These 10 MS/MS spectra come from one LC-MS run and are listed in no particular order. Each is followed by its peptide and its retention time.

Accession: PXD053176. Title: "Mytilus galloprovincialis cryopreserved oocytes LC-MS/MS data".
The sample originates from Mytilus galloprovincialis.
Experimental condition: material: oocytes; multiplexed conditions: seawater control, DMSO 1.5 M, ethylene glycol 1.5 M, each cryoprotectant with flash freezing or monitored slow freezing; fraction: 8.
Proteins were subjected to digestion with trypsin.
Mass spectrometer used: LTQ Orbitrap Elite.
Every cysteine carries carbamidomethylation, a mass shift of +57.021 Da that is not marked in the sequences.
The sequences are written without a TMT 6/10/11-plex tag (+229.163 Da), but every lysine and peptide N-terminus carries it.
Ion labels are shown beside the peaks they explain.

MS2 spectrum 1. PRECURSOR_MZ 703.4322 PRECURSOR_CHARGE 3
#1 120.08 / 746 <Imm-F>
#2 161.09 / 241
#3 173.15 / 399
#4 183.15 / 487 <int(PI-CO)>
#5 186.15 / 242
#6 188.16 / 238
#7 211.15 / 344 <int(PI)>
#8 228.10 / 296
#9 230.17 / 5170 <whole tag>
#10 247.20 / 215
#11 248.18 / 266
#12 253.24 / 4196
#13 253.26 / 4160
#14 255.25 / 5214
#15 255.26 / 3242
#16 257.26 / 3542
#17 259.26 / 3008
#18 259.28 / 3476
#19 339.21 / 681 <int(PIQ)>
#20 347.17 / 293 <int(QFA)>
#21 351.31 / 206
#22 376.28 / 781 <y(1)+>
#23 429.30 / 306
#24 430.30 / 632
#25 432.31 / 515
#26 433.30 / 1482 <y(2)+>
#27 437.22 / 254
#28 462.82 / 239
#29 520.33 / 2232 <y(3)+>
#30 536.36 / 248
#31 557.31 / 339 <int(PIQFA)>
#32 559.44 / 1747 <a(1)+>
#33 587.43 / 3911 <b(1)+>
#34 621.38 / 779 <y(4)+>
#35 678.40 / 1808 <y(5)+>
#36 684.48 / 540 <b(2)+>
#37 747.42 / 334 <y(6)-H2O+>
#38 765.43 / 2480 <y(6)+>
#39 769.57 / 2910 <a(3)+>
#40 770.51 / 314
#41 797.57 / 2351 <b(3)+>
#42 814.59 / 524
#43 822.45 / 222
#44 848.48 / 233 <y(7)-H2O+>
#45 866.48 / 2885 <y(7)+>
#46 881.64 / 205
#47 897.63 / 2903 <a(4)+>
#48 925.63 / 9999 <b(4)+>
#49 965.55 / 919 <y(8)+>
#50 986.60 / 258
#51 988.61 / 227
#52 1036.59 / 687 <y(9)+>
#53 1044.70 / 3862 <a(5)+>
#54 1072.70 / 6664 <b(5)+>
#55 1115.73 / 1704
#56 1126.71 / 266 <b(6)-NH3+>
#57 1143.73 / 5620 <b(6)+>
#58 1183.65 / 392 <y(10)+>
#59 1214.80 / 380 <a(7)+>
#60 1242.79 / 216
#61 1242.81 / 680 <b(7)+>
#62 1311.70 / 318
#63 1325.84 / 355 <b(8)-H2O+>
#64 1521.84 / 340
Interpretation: KPIQFAVTSGTSGK (prob. 99%)
RT (min): 103.3

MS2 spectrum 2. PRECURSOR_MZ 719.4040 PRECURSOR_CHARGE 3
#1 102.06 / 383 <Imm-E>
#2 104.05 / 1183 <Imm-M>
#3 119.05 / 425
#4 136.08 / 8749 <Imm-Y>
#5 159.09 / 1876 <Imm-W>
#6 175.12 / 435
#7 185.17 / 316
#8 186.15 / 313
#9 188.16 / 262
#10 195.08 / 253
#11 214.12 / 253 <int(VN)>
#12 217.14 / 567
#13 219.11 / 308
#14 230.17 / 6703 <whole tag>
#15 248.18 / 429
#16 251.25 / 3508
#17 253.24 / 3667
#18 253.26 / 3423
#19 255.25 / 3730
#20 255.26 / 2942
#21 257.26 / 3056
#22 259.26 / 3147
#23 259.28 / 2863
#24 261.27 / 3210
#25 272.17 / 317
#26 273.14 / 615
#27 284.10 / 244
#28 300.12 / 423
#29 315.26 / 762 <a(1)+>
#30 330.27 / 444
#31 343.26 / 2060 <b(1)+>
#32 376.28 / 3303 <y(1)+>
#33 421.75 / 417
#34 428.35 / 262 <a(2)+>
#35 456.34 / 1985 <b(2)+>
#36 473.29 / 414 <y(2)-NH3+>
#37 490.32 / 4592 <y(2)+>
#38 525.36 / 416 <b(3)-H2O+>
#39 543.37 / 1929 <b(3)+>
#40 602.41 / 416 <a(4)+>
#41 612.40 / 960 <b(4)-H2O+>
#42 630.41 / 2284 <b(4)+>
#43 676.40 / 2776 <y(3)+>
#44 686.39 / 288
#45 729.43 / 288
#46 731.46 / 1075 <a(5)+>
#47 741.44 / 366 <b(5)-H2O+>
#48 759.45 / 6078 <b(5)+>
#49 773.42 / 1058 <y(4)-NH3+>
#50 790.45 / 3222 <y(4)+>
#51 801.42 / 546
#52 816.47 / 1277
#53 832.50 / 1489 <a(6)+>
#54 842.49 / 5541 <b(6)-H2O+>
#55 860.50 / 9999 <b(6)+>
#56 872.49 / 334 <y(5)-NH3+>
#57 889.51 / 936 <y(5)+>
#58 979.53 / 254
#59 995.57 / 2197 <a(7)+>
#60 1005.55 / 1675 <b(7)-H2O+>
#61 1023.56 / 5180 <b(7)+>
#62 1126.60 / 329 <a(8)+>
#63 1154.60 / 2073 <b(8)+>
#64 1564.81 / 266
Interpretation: LLSSETYMLVNWNK (prob. 99%)
RT (min): 173.8

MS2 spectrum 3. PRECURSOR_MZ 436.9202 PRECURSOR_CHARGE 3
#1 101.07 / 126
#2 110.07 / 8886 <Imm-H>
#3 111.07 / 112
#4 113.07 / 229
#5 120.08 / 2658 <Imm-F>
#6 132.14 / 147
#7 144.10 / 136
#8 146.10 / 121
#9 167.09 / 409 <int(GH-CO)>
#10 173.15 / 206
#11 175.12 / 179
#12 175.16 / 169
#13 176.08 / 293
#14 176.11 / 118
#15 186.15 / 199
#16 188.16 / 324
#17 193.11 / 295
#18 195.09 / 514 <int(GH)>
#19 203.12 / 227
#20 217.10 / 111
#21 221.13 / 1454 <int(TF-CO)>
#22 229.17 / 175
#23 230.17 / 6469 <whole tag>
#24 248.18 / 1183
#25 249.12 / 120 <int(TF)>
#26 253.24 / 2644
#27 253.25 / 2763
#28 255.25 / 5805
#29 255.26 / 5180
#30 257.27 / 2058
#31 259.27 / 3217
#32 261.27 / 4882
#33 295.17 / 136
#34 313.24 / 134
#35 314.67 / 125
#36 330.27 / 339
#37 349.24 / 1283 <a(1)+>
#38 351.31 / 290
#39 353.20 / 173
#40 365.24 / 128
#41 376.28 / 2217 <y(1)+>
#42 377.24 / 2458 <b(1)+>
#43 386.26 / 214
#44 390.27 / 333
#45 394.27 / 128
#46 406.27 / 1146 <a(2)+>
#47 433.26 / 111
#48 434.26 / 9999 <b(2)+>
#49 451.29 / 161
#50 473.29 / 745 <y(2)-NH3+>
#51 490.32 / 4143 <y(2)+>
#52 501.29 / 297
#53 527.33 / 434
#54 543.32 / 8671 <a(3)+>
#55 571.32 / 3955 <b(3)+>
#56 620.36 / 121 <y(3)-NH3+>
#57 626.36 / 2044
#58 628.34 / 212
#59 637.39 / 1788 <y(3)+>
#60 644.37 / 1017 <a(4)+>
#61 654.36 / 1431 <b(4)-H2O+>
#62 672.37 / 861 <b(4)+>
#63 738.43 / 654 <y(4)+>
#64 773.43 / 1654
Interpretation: FGHTFNK (prob. 90%)
RT (min): 84.4

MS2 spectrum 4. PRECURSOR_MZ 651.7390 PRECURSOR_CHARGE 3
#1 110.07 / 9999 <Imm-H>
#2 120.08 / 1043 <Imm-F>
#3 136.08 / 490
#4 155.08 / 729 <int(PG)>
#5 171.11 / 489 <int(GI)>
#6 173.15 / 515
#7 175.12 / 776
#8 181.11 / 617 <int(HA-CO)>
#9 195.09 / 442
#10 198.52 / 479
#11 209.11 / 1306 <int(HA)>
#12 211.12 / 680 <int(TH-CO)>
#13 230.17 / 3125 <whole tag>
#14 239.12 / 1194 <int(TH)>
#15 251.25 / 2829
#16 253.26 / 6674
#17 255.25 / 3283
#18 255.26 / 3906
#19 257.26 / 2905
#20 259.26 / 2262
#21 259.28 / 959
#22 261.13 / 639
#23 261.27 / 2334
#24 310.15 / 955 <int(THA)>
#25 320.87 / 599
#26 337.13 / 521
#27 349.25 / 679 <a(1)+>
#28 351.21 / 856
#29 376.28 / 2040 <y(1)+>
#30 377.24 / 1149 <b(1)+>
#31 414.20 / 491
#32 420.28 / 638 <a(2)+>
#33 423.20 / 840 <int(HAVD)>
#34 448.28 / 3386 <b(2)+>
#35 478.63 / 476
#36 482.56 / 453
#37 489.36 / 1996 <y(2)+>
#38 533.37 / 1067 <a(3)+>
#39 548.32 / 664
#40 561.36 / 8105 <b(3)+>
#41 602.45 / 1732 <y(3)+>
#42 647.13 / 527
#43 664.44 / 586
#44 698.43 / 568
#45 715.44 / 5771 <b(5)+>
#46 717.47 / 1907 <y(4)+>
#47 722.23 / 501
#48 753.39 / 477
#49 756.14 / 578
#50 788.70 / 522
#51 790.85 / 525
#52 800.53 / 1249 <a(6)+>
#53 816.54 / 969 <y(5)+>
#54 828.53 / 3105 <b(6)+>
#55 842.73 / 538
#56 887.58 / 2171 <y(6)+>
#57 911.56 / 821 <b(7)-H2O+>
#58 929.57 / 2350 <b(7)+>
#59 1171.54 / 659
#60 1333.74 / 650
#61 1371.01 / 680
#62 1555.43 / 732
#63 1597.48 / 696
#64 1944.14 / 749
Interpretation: FALPGITHAVDLLK (prob. 99%)
RT (min): 164.2

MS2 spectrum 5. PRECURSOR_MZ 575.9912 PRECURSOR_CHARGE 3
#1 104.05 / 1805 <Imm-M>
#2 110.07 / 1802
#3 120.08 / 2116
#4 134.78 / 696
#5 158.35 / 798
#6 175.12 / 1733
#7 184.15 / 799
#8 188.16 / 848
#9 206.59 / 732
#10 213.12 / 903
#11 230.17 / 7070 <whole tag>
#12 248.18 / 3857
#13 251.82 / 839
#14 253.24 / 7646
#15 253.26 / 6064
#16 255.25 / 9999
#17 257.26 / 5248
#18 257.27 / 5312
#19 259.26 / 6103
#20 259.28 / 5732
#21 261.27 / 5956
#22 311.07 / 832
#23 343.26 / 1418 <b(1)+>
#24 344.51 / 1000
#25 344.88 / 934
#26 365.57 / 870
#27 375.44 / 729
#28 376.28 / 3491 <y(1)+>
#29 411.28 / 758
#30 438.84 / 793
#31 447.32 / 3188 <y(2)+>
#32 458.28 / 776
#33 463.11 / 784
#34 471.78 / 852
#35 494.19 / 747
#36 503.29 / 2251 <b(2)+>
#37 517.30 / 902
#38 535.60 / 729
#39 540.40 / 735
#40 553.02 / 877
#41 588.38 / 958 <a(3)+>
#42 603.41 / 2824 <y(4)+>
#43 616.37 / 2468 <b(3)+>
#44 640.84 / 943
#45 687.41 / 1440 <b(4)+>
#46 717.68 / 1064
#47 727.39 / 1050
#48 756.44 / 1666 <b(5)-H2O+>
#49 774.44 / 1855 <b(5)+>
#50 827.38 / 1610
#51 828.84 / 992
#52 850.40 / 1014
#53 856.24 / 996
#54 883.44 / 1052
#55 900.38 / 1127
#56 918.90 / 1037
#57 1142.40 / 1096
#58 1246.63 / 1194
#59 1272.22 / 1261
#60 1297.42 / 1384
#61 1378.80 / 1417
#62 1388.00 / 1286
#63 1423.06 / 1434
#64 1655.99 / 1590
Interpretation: ICIASMSMGVAK (prob. 99%)
RT (min): 138.4

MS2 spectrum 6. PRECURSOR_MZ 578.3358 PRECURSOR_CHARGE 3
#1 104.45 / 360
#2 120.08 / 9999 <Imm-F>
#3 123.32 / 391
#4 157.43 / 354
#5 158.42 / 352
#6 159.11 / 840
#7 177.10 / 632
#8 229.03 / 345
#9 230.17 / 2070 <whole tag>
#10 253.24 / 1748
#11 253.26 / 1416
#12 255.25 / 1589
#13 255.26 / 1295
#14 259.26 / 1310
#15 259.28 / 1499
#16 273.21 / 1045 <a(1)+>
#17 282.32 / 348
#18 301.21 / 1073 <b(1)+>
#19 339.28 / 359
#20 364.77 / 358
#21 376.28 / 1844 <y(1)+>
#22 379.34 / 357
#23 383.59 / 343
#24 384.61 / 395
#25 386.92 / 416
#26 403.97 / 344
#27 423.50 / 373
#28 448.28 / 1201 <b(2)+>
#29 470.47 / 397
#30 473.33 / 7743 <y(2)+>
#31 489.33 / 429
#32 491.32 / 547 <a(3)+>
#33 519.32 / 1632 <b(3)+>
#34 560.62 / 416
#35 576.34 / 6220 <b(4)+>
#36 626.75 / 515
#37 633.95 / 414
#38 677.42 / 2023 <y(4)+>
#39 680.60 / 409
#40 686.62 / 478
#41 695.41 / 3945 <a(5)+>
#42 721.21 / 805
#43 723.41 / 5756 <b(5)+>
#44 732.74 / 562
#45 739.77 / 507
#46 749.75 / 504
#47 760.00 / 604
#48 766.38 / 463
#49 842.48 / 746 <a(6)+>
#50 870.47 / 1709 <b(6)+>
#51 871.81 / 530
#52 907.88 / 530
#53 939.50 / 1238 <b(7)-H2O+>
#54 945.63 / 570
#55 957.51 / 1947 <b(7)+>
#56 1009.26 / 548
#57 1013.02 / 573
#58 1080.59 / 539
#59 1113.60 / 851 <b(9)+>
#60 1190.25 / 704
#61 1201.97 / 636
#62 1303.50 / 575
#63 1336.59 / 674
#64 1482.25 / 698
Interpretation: AFAGFFSVGFPK (prob. 99%)
RT (min): 179.9

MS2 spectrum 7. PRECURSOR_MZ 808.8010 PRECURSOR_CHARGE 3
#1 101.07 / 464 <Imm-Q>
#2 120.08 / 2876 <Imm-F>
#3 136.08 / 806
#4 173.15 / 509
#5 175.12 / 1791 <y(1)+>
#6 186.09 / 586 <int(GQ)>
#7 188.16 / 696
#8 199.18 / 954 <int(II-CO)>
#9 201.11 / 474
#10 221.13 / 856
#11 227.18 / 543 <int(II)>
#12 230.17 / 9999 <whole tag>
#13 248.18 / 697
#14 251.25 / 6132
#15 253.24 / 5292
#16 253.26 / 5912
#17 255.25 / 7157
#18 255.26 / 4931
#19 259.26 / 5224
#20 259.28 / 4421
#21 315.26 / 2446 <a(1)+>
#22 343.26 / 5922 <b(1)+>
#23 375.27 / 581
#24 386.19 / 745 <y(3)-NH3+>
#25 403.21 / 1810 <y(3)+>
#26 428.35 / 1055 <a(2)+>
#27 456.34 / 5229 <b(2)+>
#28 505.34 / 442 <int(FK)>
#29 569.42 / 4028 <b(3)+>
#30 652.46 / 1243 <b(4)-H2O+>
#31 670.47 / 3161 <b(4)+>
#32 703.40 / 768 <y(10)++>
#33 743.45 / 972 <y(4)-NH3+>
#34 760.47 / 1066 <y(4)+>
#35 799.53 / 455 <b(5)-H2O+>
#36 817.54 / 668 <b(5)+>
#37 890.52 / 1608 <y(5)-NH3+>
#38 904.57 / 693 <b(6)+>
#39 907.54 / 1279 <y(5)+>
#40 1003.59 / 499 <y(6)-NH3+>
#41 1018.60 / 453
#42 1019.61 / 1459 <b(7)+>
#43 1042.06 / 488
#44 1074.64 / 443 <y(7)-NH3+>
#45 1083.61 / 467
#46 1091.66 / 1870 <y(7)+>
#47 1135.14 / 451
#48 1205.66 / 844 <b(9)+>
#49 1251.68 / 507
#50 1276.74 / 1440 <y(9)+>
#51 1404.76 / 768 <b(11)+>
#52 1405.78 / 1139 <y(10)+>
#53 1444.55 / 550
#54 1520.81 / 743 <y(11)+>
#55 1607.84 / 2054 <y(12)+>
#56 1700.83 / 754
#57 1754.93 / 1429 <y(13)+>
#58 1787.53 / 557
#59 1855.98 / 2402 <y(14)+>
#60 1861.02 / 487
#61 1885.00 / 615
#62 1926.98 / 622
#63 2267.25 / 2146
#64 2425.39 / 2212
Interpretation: LIITFSDEGQALFKPMR (prob. 99%)
RT (min): 168.7

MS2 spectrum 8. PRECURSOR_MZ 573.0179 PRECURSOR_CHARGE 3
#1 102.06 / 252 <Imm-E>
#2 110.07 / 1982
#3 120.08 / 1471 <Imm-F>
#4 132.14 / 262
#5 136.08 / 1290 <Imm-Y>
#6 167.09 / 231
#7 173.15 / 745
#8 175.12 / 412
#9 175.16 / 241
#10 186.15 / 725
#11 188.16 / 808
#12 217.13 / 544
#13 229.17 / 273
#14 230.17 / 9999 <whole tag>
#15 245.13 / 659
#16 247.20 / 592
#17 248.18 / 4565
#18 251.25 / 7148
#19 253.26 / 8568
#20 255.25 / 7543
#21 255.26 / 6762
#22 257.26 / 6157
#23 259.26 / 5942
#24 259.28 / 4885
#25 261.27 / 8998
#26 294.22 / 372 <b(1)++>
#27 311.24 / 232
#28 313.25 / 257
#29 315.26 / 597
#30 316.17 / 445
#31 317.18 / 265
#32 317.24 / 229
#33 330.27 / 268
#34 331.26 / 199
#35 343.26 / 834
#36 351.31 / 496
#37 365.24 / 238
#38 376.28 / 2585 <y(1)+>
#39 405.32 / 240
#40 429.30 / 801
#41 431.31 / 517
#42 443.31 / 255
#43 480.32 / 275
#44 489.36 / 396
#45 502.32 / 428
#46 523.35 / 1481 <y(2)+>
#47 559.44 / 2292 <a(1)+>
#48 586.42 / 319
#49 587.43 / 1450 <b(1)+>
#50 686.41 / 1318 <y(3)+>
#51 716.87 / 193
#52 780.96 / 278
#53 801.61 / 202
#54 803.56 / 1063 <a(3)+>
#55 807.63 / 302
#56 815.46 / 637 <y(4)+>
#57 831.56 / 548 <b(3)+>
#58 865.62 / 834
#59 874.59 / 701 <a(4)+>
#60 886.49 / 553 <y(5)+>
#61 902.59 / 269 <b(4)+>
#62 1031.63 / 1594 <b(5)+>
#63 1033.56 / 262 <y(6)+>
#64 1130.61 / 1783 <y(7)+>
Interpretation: KPFAEYFK (prob. 99%)
RT (min): 117.8

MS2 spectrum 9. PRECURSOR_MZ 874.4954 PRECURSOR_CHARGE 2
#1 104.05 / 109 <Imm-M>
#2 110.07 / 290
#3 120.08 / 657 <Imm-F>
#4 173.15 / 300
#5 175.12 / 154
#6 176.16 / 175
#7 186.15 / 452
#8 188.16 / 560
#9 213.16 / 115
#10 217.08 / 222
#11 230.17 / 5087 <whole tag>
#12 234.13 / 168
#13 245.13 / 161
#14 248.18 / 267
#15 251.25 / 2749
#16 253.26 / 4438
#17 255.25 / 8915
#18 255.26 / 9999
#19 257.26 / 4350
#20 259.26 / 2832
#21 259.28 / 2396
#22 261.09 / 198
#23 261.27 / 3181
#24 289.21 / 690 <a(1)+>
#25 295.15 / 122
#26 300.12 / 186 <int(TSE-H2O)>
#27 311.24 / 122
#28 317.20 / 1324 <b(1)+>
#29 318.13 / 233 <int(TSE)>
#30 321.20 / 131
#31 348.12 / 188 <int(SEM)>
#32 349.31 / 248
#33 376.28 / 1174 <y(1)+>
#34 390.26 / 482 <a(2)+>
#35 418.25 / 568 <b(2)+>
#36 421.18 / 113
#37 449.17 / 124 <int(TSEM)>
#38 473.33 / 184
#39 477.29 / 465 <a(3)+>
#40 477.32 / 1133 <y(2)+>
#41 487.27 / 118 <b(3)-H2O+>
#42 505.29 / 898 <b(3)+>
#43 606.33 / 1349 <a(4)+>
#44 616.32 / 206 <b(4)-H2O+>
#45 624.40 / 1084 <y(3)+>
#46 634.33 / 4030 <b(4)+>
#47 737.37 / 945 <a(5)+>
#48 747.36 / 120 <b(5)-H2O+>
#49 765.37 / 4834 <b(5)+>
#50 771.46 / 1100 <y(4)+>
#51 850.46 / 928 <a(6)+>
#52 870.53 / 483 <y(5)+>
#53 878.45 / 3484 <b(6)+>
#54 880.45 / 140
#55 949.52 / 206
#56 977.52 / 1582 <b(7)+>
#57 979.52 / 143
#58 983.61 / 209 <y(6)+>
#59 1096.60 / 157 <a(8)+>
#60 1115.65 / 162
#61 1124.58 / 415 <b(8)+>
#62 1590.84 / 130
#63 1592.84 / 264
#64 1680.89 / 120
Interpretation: STSEMLVFFTK (prob. 99%)
RT (min): 164.3

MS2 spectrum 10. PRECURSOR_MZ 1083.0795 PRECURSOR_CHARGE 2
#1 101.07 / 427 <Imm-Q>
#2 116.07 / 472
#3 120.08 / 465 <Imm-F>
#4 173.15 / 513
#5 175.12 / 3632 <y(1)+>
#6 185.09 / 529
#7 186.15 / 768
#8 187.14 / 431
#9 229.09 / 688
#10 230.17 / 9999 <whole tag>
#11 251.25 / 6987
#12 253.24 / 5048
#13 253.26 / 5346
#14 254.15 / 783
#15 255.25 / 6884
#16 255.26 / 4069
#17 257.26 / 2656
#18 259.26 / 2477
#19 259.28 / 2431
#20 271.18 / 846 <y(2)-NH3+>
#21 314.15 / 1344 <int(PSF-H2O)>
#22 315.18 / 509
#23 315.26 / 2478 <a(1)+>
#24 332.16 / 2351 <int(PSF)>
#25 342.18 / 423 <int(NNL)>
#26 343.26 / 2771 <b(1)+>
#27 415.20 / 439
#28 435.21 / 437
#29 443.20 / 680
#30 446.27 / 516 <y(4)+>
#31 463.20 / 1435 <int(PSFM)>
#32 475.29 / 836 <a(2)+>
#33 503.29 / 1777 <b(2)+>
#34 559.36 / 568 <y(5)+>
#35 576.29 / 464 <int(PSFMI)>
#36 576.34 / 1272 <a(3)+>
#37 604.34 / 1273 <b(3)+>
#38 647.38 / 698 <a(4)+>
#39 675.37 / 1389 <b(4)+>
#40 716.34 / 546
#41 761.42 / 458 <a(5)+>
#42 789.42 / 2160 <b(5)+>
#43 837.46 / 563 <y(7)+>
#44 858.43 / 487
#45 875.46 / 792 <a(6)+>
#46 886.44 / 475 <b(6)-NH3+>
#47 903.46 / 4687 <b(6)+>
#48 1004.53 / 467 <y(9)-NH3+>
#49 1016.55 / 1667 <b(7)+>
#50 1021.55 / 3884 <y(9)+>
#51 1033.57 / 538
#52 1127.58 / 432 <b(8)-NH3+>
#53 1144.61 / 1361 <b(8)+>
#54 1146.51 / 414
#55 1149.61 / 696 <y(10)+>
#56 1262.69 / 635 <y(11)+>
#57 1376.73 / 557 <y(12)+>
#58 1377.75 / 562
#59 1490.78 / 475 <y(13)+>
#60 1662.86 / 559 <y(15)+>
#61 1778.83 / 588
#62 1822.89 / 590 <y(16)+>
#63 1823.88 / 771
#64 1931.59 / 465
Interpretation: LCTANNLQPSFMIGTLR (prob. 99%)
RT (min): 154.3